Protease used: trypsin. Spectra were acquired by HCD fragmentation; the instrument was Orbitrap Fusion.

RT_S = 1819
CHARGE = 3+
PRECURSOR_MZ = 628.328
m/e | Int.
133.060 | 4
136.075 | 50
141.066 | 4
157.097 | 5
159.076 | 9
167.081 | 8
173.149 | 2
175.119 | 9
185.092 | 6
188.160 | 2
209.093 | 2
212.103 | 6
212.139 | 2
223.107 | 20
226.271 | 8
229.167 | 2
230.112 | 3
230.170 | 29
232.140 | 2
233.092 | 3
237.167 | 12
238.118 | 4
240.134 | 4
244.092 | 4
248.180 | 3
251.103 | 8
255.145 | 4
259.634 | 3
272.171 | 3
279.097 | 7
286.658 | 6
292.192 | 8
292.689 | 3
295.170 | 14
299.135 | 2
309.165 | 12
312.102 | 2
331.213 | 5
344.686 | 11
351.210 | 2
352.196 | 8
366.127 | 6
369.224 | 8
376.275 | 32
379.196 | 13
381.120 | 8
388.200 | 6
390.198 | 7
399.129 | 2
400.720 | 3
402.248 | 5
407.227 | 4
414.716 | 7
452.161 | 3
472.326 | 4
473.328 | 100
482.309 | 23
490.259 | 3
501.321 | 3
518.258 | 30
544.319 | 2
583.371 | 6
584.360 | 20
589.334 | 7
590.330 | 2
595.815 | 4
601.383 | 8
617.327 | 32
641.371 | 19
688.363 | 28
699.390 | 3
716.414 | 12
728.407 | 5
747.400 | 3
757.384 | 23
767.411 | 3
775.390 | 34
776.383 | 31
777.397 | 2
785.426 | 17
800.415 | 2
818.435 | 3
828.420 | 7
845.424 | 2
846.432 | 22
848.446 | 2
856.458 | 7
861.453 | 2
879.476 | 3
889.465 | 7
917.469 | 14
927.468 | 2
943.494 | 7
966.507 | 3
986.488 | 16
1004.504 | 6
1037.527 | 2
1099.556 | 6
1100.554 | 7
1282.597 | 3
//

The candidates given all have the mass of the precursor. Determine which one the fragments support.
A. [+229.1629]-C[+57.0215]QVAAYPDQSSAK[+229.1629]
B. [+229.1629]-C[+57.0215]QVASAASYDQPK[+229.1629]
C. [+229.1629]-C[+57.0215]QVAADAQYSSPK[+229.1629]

The answer is B. Matched b and y ion counts: 6 for A, 16 for B and 8 for C.

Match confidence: 0.99
Ions assigned: 376.275 = y1 +K[+229.1629], 473.328 = y2 +P, 237.167 = y2++, 601.383 = y3 +Q, 716.414 = y4 +D, 879.476 = y5 +Y, 966.507 = y6 +S, 390.198 = b1 +[+229.1629]-C[+57.0215], 518.258 = b2 +Q, 617.327 = b3 +V, 688.363 = b4 +A, 775.390 = b5 +S, 846.432 = b6 +A, 917.469 = b7 +A, 1004.504 = b8 +S, 1282.597 = b10 +YD, 584.360 = y3-NH3, 699.390 = y4-NH3, 757.384 = b5-H2O, 828.420 = b6-H2O, 986.488 = b8-H2O, 490.259 = a2, 589.334 = a3, 747.400 = a5, 818.435 = a6, 141.066 = internal AS-H2O, 159.076 = internal AS, 212.103 = internal ASA-H2O, 223.107 = internal SY-CO, 230.112 = internal ASA, 233.092 = internal SY-H2O, 244.092 = internal DQ, 251.103 = internal SY, 279.097 = internal YD, 366.127 = internal SYD, 136.075 = imm Y, 230.170 = intact tag